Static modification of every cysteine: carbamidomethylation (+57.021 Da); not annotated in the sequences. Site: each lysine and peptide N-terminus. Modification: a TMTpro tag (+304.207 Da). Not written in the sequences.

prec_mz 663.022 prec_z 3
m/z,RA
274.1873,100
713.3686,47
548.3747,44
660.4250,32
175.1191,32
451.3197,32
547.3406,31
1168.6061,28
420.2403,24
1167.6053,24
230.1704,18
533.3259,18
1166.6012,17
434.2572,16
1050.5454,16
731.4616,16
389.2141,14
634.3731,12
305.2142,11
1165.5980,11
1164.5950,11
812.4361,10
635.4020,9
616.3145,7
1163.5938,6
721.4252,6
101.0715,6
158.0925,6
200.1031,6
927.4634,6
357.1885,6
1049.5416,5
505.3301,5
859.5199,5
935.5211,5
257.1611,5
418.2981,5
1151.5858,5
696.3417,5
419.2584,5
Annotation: 175.1191 [y1], 616.3145 [y5], 713.3686 [y6], 357.1885 [y6++], 812.4361 [y7], 927.4634 [y8], 434.2572 [b1], 547.3406 [b2], 660.4250 [b3], 731.4616 [b4], 859.5199 [b5], 158.0925 [y1-NH3], 696.3417 [y6-NH3], 101.0715 [imm(Q)], 305.2142 [intact tag]
Suggested sequence: ELIAQNSDVPANQQR
Certainty: 99%
PTMs: only the fixed ones; Theoretical neutral mass: 1986.0455 Da; Backbone bonds with an ion: 10 of 14; Observed mass: 1986.044 Da; Residues the ladder does not order: N6-S7, A11-Q14

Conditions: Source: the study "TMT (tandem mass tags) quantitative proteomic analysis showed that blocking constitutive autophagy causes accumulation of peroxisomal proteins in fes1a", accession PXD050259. Organism: Arabidopsis thaliana. Conditions of this sample: material: seedlings; medium: MS solid medium. Protein cleavage by trypsin. Spectra from Q Exactive HF, fragmentation method HCD.